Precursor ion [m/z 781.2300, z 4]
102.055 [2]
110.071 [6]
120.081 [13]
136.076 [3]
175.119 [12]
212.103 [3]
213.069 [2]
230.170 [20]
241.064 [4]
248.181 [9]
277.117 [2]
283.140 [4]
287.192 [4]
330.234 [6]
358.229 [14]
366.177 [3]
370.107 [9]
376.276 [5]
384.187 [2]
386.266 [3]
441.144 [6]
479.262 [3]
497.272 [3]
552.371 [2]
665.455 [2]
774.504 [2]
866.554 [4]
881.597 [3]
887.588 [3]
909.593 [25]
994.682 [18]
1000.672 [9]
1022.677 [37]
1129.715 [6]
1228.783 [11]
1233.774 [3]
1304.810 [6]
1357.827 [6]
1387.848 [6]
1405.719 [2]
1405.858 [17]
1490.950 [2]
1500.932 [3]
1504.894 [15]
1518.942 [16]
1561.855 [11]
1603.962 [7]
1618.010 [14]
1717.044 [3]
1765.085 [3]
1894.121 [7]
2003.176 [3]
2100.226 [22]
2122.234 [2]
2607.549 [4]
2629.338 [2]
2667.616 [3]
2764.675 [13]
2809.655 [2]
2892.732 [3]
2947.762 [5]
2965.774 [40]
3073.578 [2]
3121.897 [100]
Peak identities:
  175.119 y1
  774.504 y4
  887.588 y5
  1000.672 y6
  1129.715 y7
  1228.783 y8
  1357.827 y9
  1504.894 y10
  1603.962 y11
  1717.044 y12
  2003.176 y16
  2100.226 y17
  2667.616 y20
  2764.675 y21
  287.192 b1
  358.229 b2
  909.593 b5
  1022.677 b6
  1233.774 b9
  1304.810 b10
  1405.858 b11
  1518.942 b12
  1618.010 b13
  1765.085 b14
  1894.121 b15
  2122.234 b17
  2947.762 b22
  1387.848 b11-H2O
  1500.932 b12-H2O
  330.234 a2
  881.597 a5
  994.682 a6
  1490.950 a12
  3121.897 precursor
  212.103 int PGG
  277.117 int FE
  283.140 int PGGA
  384.187 int PGGAT
  497.272 int PGGATL
  552.371 int PPK(tmt)
  665.455 int PPK(tmt)I
  102.055 immonium E
  120.081 immonium F
  230.170 tag ion
Best match: (tmt)-GAPPK(tmt)IPGGATLVFEVELLK(tmt)IER (firm)
Elemental formula: C137[13C]12H248N31[15N]3O37; Calculated monoisotopic mass: 3120.8883 Da; Cleavages seen: 18 of 22; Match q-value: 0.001; Order not shown by the fragments: P4-K5, K20-E22

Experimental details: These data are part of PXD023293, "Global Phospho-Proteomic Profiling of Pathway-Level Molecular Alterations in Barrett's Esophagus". Source species: Homo sapiens. Experimental condition: material: esophageal biopsy; multiplexed: Barrett's esophagus, paired adjacent normal and non-Barrett's control biopsies. Protein cleavage by trypsin. Instrument = Q Exactive HF-X. Where isotope peaks gave a fragment's charge, it was converted to its singly charged m/z.